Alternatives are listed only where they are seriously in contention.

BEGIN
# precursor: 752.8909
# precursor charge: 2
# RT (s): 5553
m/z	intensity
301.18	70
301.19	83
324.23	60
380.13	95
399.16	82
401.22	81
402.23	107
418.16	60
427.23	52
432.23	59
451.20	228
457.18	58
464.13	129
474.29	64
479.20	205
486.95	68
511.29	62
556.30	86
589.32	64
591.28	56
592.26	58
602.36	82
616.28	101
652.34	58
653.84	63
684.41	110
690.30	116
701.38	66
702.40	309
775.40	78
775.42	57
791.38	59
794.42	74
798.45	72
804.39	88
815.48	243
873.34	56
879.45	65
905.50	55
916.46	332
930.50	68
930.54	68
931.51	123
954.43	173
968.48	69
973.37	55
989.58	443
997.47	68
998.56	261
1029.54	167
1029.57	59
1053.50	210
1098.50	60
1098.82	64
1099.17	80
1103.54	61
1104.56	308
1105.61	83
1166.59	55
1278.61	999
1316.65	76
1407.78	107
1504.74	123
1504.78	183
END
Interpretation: LIC[+71.0371]C[+71.0371]DILDVLDK
Match probability: 99%
Modifications: propionamide on C3 and propionamide on C4 | Molecular formula: C65H113N15O21S2 | Matched intensity: 38% | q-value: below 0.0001 | Measured neutral mass: 1503.767 Da
Identified fragments:
ion	m/z
y4	474.29
y5	589.32
y6	702.40
y7	815.48
y8	930.50
y9	1104.56
y10	1278.61
b3	401.22
b5	690.30
b7	916.46
y7-NH3	798.45
parent	1504.78
C[+71.0371]C[+71.0371]D internal	464.13

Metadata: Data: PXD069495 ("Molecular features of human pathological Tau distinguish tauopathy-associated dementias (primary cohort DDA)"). The sample was sourced from Homo sapiens. Cortex homogenised, sarkosyl-insoluble fraction isolated by ultracentrifugation, FASP trypsin digestion with acrylamide alkylation, C18 desalting; nanoElute C18 90 min gradient on timsTOF Pro in DDA-PASEF mode. Cleavage enzyme: trypsin. Instrument: timsTOF Pro.